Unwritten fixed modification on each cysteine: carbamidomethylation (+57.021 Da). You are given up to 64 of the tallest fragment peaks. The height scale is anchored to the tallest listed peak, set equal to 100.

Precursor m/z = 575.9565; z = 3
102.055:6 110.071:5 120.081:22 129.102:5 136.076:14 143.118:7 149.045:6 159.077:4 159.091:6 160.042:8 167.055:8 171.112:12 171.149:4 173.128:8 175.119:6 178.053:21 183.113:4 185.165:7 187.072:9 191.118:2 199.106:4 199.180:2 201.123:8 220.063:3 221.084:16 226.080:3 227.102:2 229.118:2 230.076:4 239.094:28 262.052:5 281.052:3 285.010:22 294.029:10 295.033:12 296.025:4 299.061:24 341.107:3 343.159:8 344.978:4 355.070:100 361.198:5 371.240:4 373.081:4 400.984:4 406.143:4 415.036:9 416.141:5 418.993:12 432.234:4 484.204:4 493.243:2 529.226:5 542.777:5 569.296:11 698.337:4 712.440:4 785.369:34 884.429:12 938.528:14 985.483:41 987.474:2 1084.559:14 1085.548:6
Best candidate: IGENDLVTVSEHAWR (99%)
Mods: none | Calculated monoisotopic mass: 1724.8482 Da | Share of listed intensity explained: 30% | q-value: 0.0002 | Observed mass: 1724.848 Da | Order not shown by the fragments: I1-G2, E3-D5
Peak assignments: 102.06 E immonium, 110.07 H immonium, 143.12 a2, 159.09 W immonium, 171.11 b2, 175.12 y1, 343.16 internal-NDL, 361.20 y2, 416.14 internal-GEND, 432.23 y3, 493.24 y8^2+, 529.23 b5, 542.78 y9^2+, 569.30 y4, 698.34 y5, 785.37 y6, 884.43 y7, 985.48 y8, 1084.56 y9

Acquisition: Proteins were cut into peptides with trypsin. These spectra were measured on Orbitrap Fusion. Note that fragments of known charge are reported as if singly charged.